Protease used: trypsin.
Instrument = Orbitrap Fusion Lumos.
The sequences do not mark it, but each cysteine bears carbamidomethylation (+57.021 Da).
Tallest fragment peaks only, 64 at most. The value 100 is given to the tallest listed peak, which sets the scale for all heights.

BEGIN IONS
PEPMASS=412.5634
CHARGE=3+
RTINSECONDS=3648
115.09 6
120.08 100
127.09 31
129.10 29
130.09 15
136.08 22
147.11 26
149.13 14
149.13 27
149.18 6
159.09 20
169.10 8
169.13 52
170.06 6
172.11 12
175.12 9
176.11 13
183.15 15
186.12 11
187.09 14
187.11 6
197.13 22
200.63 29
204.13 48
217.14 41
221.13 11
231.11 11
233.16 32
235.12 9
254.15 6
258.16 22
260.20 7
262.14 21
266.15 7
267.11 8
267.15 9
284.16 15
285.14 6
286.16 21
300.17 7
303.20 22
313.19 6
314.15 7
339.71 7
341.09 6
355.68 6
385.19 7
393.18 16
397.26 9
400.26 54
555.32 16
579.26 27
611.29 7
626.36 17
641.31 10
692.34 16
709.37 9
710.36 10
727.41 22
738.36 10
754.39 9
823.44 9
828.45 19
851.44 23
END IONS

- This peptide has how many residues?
  A total of 11 residues.

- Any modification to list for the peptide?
  No, nothing to report.

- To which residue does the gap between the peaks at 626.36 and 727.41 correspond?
  The two peaks differ by 101.05; this matches threonine (T), residue mass 101.05.

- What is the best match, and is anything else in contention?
  LFFTTASAHLK 0.99

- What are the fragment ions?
  120.08,imm. F
129.10,y1-H2O
130.09,y1-NH3
147.11,y1
233.16,a2
260.20,y2
397.26,y3
555.32,y5
626.36,y6
727.41,y7
828.45,y8

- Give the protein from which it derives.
  DmX-like protein 1 (DMXL1, Q9Y485), residues 1857 to 1867.

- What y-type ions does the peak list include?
  y1, y2, y3, y5, y6, y7 and y8.

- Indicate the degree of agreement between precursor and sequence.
  Calculated m/z 412.5643 implies an error of -2.1 ppm.

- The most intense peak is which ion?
  The peak at m/z 120.08 is assigned to imm. F, which represents the immonium ion of phenylalanine.